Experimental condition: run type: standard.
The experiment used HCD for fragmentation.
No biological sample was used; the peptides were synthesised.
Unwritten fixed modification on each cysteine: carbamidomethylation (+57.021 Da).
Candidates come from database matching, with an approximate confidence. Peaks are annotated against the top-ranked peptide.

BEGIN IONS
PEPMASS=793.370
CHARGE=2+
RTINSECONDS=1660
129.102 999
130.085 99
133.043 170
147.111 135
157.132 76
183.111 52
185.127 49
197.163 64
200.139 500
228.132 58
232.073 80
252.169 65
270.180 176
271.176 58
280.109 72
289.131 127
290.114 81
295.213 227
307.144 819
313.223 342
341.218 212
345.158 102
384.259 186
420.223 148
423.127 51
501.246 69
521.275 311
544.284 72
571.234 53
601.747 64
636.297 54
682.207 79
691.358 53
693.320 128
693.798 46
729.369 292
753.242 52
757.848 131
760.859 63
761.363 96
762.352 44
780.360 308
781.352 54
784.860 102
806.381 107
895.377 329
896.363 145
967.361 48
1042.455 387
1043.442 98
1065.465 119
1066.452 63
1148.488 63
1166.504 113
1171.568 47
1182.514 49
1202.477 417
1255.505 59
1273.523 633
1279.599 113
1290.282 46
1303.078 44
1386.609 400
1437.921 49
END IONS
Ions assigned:
y(1)-H2O	129.102
y(2)	307.144
y(11)	1273.523
b(2)	200.139
y(10)	1202.477
y(12)	1386.609
y(9)	1042.455
b(3)	313.223
y(8)	895.377
y(4)	521.275
y(7)	780.360
b(3)-H2O	295.213
b(4)	384.259
immonium C(cam)	133.043
y(3)	420.223
y(1)	147.111
y(13)++	757.848
y(6)	693.320
y(2)-H2O	289.131
b(10)	1065.465
b(12)	1279.599
b(11)	1166.504
b(7)	806.381
precursor-NH3++	784.860
int. LAC	345.158
y(1)-NH3	130.085
y(2)-NH3	290.114
int. AC	232.073
int. LA-CO	157.132
b(5)	544.284
y(10)++	601.747
b(11)-H2O	1148.488
y(11)-H2O	1255.505
y(5)	636.297
b(6)	691.358
b(2)-NH3	183.111
int. LA	185.127
y(12)++	693.798
y(7)-H2O	762.352
Top hit: AKLACFDSGDTICK [near certain]
Elemental formula: C66H108N18O23S2; Theoretical neutral mass: 1584.7276 Da; Share of listed intensity explained: 80%; Neutral mass: 1584.725 Da